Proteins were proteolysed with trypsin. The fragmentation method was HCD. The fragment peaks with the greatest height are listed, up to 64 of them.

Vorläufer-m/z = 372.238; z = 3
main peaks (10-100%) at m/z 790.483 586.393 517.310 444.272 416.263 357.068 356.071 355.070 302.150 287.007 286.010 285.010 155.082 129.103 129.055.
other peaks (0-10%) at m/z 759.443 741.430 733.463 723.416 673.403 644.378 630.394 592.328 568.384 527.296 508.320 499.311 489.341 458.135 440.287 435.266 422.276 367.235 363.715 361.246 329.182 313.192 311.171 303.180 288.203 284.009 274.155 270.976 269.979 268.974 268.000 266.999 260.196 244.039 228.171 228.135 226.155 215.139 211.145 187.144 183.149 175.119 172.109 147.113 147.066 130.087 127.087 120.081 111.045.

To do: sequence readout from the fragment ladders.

The 3+ precursor ion, m/z 372.238, has neutral mass 1113.692 Da.

y ladder (C-terminus first), start = water + proton (19.018):
y1 147.113: +128.095 = K
y2 260.196: +113.083 = L/I
y3 361.246: +101.050 = T
y4 489.341: +128.095 = K
y5 586.393: +97.052 = P
y6 733.463: +147.070 = F
y7 790.483: +57.020 = G
Remainder from the last y ion to MH+: 324.22 = residues not identified by this step

Result: <324.22>GFPKTLK, incomplete where a mass is shown. Mass does not tell L from I, so L stands for either.

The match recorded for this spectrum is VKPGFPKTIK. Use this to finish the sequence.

324.22: VKP, 324.216 by calculation
Its calculated mass is 1113.691 Da, and the precursor gives 1113.692.

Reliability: confident, 99%
Peaks accounted for: 120.081 (immonium F), 129.103 (y1-18), 130.087 (y1-17), 147.113 (y1), 211.145 (b2-17), 228.171 (b2), 260.196 (y2), 302.150 (int PGF), 361.246 (y3), 367.235 (y6(2+)), 435.266 (y8-18(2+)), 440.287 (int PKTI), 444.272 (y8(2+)), 489.341 (y4), 499.311 (y9-18(2+)), 508.320 (y9(2+)), 527.296 (int PGFPK), 568.384 (y5-18), 586.393 (y5), 733.463 (y6), 790.483 (y7)